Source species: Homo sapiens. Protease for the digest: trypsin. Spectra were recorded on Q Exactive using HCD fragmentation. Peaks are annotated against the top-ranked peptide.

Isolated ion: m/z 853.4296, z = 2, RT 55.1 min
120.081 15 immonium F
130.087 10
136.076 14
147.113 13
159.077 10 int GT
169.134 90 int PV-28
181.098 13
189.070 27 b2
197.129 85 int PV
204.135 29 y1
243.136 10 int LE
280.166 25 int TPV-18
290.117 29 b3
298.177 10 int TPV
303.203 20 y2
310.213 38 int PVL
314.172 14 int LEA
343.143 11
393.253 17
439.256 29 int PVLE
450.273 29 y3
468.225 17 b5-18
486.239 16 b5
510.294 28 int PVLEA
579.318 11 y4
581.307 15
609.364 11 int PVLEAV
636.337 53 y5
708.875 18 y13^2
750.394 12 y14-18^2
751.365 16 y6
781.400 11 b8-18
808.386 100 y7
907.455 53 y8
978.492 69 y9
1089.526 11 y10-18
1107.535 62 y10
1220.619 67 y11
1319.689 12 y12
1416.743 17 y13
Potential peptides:
1. MGTPVLEAVGDGEFVK[Carbamidomethyl] (low)
2. MGTPVLEAVGDGE[Carbamidomethyl]FVK (very low)
Observed mass: 1704.845 Da